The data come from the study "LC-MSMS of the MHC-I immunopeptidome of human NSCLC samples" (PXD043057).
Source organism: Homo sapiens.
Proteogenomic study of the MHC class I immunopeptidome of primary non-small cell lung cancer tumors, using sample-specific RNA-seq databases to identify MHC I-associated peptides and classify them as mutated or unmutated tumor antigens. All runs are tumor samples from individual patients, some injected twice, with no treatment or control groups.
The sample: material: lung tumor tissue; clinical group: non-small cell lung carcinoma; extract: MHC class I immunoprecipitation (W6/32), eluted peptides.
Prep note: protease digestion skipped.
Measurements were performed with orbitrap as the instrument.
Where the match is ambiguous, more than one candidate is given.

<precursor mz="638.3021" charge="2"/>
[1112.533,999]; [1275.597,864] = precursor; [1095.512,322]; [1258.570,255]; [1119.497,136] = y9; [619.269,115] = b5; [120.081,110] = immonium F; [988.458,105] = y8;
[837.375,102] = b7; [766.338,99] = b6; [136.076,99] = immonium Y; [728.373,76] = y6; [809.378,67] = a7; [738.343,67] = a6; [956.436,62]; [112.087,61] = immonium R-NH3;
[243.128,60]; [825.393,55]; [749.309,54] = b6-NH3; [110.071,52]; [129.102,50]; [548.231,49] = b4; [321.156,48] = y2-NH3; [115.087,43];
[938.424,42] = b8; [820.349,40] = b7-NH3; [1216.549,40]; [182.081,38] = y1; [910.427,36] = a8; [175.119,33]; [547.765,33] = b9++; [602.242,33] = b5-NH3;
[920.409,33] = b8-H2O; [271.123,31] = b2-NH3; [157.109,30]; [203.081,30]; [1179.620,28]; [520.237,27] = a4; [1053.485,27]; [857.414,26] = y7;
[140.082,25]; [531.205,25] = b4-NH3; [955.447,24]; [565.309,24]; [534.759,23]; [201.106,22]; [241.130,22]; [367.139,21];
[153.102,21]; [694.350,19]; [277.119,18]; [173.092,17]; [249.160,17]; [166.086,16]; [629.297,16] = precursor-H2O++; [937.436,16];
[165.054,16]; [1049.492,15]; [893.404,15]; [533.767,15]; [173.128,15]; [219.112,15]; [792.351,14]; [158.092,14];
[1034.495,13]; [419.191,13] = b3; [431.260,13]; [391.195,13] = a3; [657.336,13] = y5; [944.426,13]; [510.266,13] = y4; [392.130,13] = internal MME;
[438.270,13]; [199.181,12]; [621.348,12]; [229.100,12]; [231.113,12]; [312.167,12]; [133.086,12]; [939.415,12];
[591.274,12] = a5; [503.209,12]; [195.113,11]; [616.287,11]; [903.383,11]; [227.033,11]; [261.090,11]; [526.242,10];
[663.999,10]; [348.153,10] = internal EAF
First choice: RMMEAFATRY
Chance of being right: 0.99
Alternatives: none found
Modifications: none; Theoretical neutral mass: 1274.5900 Da; Precursor mass error: -0.3 ppm; Intensity explained: 48%; From protein: Cytohesin-4 (CYTH4, Q9UIA0); Protein positions: 162-171; Protein's organism: Homo sapiens